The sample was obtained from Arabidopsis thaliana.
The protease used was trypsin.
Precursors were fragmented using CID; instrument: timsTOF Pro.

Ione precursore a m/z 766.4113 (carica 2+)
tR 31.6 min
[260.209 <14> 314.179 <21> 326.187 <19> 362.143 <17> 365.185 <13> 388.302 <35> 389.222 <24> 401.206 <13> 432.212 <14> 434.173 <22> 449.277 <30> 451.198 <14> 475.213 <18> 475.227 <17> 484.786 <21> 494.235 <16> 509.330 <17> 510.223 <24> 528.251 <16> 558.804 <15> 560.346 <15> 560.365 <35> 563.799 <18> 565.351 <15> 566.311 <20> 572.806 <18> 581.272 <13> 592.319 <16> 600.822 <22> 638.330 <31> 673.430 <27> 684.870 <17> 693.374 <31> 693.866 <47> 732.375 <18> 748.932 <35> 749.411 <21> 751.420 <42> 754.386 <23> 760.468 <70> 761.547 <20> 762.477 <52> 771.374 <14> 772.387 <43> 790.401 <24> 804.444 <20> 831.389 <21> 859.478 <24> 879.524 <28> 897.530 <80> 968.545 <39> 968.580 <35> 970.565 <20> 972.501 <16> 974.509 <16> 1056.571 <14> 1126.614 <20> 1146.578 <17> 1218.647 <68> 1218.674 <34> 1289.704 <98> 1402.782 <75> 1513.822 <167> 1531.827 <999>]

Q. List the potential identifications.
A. ELASYAHSLGDKLK (prob. 0.99)

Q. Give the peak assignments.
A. y3 at 388.302, y5 at 560.346, y6 at 673.430, y7 at 760.468, y8 at 897.530, y9 at 968.545, y9^2+ at 484.786, y10^2+ at 566.311, y11 at 1218.647, y12 at 1289.704, y13 at 1402.782, b3 at 314.179, b4 at 401.206, b9 at 972.501, y8-H2O at 879.524, y11-H2O^2+ at 600.822, y13-NH3^2+ at 693.374, p at 1531.827

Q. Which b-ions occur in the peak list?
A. b3, b4 and b9.